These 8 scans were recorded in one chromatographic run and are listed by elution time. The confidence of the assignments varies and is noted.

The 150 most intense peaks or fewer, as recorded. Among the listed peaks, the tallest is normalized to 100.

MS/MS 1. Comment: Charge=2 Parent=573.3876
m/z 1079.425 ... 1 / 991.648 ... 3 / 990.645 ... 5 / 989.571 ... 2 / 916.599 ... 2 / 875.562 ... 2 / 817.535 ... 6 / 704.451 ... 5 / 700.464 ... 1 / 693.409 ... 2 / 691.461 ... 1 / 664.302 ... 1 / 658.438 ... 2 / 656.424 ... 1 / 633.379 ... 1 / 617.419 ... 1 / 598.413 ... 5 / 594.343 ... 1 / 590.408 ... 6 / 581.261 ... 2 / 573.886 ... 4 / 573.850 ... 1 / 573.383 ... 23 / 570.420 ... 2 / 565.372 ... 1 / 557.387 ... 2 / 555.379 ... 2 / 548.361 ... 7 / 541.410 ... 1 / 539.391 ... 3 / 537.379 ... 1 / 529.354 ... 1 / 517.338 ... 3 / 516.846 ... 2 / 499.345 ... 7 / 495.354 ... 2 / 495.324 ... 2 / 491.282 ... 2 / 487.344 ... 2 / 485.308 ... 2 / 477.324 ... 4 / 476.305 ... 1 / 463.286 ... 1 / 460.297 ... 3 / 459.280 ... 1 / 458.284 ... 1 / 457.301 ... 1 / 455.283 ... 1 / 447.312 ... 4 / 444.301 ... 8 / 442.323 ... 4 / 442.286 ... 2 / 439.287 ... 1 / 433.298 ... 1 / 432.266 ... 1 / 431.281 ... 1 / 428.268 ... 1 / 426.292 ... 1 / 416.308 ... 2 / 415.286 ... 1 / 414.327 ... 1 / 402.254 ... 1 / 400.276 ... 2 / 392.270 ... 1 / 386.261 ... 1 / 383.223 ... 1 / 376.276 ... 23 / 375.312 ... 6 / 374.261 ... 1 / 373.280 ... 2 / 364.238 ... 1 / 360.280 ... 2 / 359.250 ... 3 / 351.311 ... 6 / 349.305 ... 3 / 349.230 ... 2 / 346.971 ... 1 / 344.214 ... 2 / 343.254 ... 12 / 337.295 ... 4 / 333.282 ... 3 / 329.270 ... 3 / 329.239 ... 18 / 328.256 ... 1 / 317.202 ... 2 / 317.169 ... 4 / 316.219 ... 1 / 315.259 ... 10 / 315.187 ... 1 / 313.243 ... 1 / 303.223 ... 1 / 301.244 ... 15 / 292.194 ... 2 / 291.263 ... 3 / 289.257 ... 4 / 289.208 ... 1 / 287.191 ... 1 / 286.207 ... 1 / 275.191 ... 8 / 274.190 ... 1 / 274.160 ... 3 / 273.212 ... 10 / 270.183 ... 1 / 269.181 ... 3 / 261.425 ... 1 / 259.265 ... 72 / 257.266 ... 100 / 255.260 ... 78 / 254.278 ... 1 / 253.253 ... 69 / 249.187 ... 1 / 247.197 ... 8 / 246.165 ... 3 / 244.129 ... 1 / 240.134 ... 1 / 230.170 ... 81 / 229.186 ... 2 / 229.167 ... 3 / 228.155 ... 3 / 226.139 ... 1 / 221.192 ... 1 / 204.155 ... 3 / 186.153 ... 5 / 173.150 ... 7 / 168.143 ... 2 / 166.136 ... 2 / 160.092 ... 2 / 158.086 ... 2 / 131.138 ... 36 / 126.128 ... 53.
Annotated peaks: 376.276 y1 | 447.312 y2 | 548.361 y3 | 704.451 y5 | 817.535 y6 | 329.239 b1 | 442.323 b2 | 499.345 b3 | 598.413 b4 | 359.250 y1-NH3 | 344.214 y5-NH3 2+ | 301.244 a1 | 414.327 a2 | 570.420 a4 | 573.383 parent 2+ | 230.170 tag ion | 126.128 tag reporter | 131.138 tag reporter | 573.886 parent 2+ iso1
Best match: [TMT6plex]-VLGVTAK[TMT6plex] [leaning]

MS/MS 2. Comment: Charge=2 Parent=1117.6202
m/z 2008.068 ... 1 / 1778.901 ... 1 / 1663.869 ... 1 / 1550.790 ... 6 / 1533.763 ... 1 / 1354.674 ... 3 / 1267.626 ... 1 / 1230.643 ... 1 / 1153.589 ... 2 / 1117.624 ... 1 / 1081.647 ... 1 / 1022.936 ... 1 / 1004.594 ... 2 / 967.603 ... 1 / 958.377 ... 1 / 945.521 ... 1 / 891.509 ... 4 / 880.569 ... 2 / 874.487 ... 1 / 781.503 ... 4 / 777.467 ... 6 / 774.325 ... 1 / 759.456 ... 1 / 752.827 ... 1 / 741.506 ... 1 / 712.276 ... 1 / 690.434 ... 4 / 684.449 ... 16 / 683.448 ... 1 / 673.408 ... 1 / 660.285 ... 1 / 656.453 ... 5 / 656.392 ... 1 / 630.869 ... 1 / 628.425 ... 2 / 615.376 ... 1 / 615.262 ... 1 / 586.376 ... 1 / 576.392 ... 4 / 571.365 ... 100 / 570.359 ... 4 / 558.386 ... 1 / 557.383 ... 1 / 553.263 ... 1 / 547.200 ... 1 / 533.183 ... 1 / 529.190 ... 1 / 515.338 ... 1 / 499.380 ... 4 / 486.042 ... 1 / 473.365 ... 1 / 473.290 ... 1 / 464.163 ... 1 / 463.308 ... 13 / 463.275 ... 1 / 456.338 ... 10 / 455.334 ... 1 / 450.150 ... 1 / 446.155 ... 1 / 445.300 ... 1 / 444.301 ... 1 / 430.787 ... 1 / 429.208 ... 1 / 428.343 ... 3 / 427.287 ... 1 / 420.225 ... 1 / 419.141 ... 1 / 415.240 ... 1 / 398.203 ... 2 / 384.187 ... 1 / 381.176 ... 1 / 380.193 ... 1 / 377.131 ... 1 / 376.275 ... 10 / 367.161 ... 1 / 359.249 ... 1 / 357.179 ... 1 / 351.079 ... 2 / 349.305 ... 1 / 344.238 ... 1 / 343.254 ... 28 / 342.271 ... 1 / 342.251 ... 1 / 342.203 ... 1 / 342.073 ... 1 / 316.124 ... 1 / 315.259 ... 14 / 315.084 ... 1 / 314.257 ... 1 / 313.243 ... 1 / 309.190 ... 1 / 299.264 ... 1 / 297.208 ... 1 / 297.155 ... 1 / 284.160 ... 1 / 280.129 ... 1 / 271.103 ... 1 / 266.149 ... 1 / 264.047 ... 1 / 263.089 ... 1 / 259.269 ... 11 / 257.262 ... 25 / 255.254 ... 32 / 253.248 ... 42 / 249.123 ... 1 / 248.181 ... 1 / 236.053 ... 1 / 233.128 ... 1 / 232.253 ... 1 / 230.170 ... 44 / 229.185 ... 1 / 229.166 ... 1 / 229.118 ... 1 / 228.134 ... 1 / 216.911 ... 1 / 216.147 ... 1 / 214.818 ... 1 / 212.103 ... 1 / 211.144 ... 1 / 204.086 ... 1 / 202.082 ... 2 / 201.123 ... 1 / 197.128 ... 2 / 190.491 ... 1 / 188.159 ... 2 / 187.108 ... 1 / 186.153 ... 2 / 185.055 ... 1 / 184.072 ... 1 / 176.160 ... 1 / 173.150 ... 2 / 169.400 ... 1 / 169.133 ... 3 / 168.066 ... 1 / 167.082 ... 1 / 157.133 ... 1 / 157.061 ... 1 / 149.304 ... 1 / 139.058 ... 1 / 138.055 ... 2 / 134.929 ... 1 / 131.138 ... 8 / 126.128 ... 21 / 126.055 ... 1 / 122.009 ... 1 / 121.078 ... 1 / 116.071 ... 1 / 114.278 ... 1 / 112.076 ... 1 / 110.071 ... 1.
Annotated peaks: 376.275 y1 | 463.308 y2 | 576.392 y3 | 690.434 y4 | 777.467 y5 | 891.509 y6 | 1004.594 y7 | 1153.589 y8 | 1267.626 y9 | 1354.674 y10 | 1550.790 y12 | 1663.869 y13 | 1778.901 y14 | 343.254 b1 | 456.338 b2 | 571.365 b3 | 684.449 b4 | 781.503 b5 | 880.569 b6 | 967.603 b7 | 1081.647 b8 | 1230.643 b9 | 359.249 y1-NH3 | 445.300 y2-H2O | 673.408 y4-NH3 | 759.456 y5-H2O | 874.487 y6-NH3 | 1533.763 y12-NH3 | 315.259 a1 | 428.343 a2 | 656.453 a4 | 1117.624 parent 2+ | 169.133 int. PV-CO | 184.072 int. SN-H2O | 187.108 int. VS | 197.128 int. PV | 201.123 int. IS | 202.082 int. SN | 211.144 int. IP | 228.134 int. LN | 229.118 int. ID | 236.053 int. NC[+45.9877]-CO | 263.089 int. C[+45.9877]L | 264.047 int. NC[+45.9877] | 266.149 int. PVS-H2O | 284.160 int. PVS | 316.124 int. NSN | 342.203 int. IDI | 351.079 int. SNC[+45.9877] | 377.131 int. NC[+45.9877]L | 398.203 int. PVSN | 429.208 int. LNSN | 450.150 int. VSNC[+45.9877] | 464.163 int. SNC[+45.9877]L | 547.200 int. PVSNC[+45.9877] | 660.285 int. PVSNC[+45.9877]L | 230.170 tag ion | 126.128 tag reporter | 131.138 tag reporter
Best match: [+229.1629]-LIDIPVSNC[+45.9877]LNSNISK[+229.1629] [fairly confident]

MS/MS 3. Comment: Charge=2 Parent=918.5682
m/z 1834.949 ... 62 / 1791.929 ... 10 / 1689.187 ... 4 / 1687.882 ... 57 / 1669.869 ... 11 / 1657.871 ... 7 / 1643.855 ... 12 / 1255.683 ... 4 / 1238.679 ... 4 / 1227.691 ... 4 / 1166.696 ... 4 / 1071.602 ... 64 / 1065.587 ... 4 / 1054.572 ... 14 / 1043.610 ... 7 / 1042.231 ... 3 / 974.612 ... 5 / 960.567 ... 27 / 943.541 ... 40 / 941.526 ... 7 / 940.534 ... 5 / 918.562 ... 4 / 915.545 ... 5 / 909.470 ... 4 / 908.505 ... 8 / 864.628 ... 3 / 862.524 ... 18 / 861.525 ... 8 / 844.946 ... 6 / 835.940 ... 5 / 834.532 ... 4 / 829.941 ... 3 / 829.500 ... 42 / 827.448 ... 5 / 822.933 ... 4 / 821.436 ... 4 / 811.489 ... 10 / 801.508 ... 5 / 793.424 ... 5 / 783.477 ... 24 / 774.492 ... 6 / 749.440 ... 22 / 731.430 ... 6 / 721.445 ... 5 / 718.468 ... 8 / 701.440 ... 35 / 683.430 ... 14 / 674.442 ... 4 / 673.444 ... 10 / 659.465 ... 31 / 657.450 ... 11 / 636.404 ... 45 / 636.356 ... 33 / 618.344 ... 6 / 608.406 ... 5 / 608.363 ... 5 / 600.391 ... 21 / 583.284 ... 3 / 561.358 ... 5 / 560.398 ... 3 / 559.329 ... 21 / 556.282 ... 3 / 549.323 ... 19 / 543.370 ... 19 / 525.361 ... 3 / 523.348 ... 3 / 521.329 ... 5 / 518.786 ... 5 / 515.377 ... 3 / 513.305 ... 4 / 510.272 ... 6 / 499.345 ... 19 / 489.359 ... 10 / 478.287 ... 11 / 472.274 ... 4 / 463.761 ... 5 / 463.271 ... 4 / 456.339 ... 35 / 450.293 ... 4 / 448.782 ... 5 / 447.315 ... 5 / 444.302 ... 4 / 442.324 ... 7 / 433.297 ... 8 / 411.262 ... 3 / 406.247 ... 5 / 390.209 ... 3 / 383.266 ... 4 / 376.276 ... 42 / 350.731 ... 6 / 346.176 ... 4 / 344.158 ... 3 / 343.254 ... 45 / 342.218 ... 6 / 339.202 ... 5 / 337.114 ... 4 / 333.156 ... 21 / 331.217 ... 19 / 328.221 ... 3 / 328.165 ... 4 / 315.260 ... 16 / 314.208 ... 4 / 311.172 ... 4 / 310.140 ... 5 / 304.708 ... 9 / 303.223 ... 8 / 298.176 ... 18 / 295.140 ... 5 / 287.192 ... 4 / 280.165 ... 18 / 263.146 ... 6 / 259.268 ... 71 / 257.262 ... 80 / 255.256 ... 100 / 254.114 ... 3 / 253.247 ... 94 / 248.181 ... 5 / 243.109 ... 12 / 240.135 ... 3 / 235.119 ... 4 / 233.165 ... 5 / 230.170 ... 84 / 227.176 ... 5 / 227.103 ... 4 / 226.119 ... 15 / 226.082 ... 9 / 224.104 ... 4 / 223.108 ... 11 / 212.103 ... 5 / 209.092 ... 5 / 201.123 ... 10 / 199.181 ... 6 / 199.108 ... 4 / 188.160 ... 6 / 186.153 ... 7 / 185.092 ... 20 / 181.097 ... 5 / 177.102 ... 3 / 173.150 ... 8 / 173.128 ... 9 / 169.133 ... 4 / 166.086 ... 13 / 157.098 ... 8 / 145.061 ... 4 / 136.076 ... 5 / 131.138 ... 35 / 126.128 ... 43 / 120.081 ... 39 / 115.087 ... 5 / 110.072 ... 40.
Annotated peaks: -
Best match: unidentified

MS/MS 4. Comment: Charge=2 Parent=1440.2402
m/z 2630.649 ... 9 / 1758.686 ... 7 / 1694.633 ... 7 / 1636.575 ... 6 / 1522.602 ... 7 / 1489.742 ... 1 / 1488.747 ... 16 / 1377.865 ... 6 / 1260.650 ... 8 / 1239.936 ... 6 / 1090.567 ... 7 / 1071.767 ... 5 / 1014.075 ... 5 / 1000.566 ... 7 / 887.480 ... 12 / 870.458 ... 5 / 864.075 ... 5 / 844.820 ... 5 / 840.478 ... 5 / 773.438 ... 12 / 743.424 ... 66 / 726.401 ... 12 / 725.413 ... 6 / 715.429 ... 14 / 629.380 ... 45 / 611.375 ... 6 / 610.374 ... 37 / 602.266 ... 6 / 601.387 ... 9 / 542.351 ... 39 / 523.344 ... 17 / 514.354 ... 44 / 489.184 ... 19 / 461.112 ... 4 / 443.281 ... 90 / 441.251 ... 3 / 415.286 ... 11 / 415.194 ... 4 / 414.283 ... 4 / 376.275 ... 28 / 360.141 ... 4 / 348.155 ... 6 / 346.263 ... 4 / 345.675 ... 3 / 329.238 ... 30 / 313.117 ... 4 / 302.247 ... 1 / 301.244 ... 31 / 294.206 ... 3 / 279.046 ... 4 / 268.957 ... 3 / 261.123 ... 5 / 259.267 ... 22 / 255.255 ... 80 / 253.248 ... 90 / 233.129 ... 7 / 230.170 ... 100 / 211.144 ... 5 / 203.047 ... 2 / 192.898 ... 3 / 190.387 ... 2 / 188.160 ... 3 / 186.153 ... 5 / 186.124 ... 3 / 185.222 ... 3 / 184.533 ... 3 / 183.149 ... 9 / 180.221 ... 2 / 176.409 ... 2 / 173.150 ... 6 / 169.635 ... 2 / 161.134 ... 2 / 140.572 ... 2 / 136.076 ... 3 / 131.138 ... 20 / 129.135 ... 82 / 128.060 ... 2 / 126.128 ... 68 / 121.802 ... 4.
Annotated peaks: 376.275 y1 | 523.344 y2 | 610.374 y3 | 773.438 y4 | 887.480 y5 | 1000.566 y6 | 1488.747 y10 | 329.238 b1 | 443.281 b2 | 542.351 b3 | 629.380 b4 | 743.424 b5 | 840.478 b6 | 1090.567 b8 | 870.458 y5-NH3 | 725.413 b5-H2O | 726.401 b5-NH3 | 1260.650 b10-H2O | 301.244 a1 | 415.286 a2 | 514.354 a3 | 601.387 a4 | 715.429 a5 | 183.149 int. IP-CO | 211.144 int. IP | 233.129 int. PY-CO | 261.123 int. PY | 279.046 int. C[+45.9877]E | 348.155 int. PYS | 360.141 int. PIC[+45.9877] | 415.194 int. NVSN | 489.184 int. PIC[+45.9877]E | 602.266 int. PIC[+45.9877]EI | 136.076 immonium Y | 230.170 tag ion | 126.128 tag reporter | 129.135 tag reporter | 131.138 tag reporter | 302.247 a1 iso1 | 611.375 y3 iso1 | 1489.742 y10 iso1
Best match: [+229.1629]-VNVSNPYSTSIPIC[+45.9877]EINYSFK[+229.1629] [fairly confident]

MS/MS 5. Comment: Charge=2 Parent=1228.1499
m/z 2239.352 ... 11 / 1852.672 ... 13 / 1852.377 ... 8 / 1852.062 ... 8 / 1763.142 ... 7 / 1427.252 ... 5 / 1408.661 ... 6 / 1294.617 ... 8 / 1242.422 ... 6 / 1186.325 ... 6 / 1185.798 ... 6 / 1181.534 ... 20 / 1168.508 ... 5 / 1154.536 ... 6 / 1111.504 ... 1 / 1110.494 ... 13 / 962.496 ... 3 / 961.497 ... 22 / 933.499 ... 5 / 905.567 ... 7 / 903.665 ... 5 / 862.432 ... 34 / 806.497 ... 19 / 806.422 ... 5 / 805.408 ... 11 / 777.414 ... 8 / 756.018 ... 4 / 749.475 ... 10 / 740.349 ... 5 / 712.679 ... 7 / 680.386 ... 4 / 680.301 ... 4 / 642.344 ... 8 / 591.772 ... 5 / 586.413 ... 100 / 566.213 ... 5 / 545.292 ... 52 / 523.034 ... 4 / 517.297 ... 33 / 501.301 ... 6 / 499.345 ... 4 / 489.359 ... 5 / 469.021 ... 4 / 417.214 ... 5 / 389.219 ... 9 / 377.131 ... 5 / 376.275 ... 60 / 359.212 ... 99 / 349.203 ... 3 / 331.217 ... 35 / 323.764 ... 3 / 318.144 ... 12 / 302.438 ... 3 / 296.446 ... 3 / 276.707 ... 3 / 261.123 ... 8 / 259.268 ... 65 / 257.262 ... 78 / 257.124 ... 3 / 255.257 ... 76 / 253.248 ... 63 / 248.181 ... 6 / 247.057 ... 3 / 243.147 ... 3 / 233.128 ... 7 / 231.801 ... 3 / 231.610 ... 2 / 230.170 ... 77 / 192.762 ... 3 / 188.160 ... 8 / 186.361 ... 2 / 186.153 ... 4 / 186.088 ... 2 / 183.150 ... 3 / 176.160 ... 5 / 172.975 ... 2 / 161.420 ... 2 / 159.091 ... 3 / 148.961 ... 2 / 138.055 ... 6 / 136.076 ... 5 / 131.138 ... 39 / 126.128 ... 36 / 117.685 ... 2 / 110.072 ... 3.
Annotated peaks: 376.275 y1 | 489.359 y2 | 586.413 y3 | 749.475 y4 | 806.497 y5 | 905.567 y6 | 359.212 b1 | 545.292 b2 | 642.344 b3 | 805.408 b4 | 862.432 b5 | 961.497 b6 | 1110.494 b7 | 1181.534 b8 | 1294.617 b9 | 1408.661 b10 | 331.217 a1 | 517.297 a2 | 777.414 a4 | 933.499 a6 | 186.088 int. NA | 233.128 int. PY-CO | 257.124 int. NAA | 261.123 int. PY | 318.144 int. PYG | 377.131 int. GVC[+45.9877]A | 417.214 int. PYGV | 566.213 int. PYGVC[+45.9877] | 136.076 immonium Y | 159.091 immonium W | 230.170 tag ion | 126.128 tag reporter | 131.138 tag reporter | 962.496 b6 iso1 | 1111.504 b7 iso1
Best match: [+229.1629]-EWPYGVC[+45.9877]AINAAVGYPIK[+229.1629] [fairly confident]

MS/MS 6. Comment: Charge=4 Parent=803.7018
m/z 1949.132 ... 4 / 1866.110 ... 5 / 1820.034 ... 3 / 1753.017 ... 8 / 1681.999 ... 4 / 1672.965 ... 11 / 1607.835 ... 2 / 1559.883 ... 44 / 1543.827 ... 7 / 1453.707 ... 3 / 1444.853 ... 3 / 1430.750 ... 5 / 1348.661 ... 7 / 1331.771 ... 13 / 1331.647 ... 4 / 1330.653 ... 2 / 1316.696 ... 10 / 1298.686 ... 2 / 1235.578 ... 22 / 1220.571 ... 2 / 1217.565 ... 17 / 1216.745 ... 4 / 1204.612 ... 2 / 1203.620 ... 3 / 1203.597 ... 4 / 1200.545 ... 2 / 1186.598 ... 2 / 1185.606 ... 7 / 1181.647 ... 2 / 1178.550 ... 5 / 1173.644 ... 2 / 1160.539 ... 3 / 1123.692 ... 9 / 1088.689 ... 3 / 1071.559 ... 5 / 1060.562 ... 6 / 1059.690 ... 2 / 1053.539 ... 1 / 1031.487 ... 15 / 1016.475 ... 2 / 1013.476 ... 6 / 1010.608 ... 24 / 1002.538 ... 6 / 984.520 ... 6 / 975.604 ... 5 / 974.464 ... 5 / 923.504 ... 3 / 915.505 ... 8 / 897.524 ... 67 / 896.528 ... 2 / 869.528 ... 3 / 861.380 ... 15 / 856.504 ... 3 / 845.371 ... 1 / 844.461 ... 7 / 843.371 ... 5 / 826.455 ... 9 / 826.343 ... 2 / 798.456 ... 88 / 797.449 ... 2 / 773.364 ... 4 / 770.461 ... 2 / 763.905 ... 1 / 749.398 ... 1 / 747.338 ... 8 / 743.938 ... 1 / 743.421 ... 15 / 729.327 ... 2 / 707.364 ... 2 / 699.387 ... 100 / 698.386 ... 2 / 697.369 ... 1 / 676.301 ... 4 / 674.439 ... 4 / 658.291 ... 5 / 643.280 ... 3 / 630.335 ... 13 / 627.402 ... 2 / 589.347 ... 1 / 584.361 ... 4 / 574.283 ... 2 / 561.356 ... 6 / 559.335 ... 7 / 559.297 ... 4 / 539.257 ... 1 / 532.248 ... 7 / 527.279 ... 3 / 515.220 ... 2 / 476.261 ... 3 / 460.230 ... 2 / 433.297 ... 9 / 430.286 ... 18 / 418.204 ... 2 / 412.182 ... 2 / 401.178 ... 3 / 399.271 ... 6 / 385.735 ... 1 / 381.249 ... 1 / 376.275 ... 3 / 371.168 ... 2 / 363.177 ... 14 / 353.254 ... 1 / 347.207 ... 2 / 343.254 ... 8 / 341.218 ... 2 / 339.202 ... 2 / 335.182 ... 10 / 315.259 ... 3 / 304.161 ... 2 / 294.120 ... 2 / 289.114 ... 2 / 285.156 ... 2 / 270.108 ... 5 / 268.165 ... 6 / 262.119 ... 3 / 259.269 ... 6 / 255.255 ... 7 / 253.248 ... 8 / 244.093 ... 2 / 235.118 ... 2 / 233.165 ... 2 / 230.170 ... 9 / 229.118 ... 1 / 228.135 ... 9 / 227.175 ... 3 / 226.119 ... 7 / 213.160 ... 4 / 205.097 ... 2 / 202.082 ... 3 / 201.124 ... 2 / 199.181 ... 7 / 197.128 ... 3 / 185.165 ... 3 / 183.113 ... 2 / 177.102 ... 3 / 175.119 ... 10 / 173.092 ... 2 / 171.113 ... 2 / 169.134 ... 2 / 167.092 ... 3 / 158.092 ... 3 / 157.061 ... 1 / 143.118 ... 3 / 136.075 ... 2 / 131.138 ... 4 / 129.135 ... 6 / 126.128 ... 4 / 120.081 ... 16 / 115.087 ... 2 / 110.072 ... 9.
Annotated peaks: -
Best match: unidentified

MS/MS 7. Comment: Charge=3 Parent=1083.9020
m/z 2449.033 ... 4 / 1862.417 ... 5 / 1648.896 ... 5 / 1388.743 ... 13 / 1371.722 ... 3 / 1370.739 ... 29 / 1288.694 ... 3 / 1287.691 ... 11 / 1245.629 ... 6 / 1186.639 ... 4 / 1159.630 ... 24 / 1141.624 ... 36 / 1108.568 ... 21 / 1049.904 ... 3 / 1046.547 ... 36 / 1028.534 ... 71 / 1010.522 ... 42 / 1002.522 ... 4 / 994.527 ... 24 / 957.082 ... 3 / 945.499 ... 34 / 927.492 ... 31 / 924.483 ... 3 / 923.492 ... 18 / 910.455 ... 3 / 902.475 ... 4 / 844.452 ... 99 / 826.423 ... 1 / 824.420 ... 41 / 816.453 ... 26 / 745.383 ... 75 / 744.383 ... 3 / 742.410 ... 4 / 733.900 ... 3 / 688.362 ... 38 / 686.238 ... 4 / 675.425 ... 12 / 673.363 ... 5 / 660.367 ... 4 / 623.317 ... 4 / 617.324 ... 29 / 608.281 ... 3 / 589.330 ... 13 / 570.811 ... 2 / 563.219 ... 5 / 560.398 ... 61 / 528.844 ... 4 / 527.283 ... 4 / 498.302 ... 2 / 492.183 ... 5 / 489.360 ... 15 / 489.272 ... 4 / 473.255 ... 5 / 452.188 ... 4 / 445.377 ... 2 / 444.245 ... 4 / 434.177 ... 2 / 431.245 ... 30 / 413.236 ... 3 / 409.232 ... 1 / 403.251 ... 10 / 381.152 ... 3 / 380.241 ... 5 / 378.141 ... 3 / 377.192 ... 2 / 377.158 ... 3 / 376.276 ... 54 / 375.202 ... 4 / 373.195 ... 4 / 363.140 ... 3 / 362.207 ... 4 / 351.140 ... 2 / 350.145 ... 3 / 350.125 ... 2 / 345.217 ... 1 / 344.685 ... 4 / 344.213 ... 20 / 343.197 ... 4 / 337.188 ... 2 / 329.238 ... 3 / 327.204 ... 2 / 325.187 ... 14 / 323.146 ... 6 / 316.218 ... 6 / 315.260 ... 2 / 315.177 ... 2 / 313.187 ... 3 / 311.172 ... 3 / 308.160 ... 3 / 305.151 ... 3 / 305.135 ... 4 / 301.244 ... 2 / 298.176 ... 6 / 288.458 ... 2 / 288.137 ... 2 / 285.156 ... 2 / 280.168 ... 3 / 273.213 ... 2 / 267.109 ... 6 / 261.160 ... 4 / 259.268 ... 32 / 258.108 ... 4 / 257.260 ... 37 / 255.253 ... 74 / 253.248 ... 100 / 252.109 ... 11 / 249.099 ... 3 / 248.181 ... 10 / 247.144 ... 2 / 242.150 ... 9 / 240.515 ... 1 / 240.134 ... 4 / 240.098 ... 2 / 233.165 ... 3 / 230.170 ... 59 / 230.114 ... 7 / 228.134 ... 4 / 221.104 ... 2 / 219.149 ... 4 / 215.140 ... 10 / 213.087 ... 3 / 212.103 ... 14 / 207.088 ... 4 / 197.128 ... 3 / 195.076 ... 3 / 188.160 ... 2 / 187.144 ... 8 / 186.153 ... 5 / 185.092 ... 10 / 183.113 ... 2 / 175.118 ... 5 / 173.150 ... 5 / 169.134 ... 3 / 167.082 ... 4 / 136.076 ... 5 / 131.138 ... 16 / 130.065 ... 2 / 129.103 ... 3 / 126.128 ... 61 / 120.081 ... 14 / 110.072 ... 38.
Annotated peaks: 376.276 y1 | 489.360 y2 | 560.398 y3 | 675.425 y4 | 824.420 y5 | 923.492 y6 | 994.527 y7 | 1108.568 y8 | 1245.629 y9 | 623.317 y9 2+ | 344.213 b1 | 431.245 b2 | 617.324 b3 | 688.362 b4 | 745.383 b5 | 844.452 b6 | 945.499 b7 | 1046.547 b8 | 1159.630 b9 | 1287.691 b10 | 1388.743 b11 | 1648.896 b13 | 413.236 b2-H2O | 927.492 b7-H2O | 1028.534 b8-H2O | 1141.624 b9-H2O | 1370.739 b11-H2O | 1371.722 b11-NH3 | 316.218 a1 | 403.251 a2 | 589.330 a3 | 660.367 a4 | 816.453 a6 | 187.144 int. TL-CO | 197.128 int. TL-H2O | 212.103 int. QT-H2O | 215.140 int. TL | 219.149 int. FV-CO | 228.134 int. VQ | 230.114 int. QT | 233.165 int. LF-CO | 240.098 int. QE-H2O | 242.150 int. LQ | 247.144 int. FV | 249.099 int. EH-H2O | 252.109 int. HN | 258.108 int. QE | 261.160 int. LF | 267.109 int. EH | 285.156 int. NAV | 323.146 int. HNA | 325.187 int. TLQ-H2O | 343.197 int. TLQ | 362.207 int. TLF | 363.140 int. EHN-H2O | 375.202 int. FVQ | 381.152 int. EHN | 444.245 int. TTLQ | 452.188 int. EHNA | 110.072 immonium H | 120.081 immonium F | 230.170 tag ion | 126.128 tag reporter | 131.138 tag reporter | 345.217 b1 iso1 | 1288.694 b10 iso1
Best match: [+229.1629]-NSWAGVTTLQTLFVQEHNAVC[+45.9877]DALK[+229.1629] [fairly confident]

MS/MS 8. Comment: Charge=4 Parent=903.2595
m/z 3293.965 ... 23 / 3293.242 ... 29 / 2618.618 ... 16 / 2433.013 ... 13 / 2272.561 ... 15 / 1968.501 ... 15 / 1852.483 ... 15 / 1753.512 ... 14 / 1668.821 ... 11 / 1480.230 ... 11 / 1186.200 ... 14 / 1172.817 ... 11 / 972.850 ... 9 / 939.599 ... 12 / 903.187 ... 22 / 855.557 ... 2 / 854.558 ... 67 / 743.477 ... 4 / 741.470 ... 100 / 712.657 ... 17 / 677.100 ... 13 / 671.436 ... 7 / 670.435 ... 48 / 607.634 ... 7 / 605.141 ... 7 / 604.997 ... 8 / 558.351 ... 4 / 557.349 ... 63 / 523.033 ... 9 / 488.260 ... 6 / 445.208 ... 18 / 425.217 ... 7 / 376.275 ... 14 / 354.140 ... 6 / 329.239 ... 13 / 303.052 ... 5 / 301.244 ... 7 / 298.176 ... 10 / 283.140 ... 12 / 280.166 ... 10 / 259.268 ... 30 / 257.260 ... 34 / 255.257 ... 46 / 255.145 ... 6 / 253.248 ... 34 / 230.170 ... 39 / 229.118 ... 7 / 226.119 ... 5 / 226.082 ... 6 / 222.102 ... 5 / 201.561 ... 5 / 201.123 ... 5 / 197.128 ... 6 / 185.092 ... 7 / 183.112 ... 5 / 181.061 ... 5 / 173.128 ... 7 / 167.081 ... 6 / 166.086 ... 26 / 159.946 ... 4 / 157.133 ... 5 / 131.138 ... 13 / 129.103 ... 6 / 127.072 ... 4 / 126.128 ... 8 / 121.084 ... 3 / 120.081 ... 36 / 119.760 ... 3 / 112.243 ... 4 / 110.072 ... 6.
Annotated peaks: -
Best match: none found

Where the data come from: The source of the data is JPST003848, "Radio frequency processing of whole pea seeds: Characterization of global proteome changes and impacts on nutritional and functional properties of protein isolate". The material is from Lathyrus oleraceus subsp. oleraceus. The sample: material: seed protein isolate. The protease used was trypsin. The spectra were recorded on Q Exactive.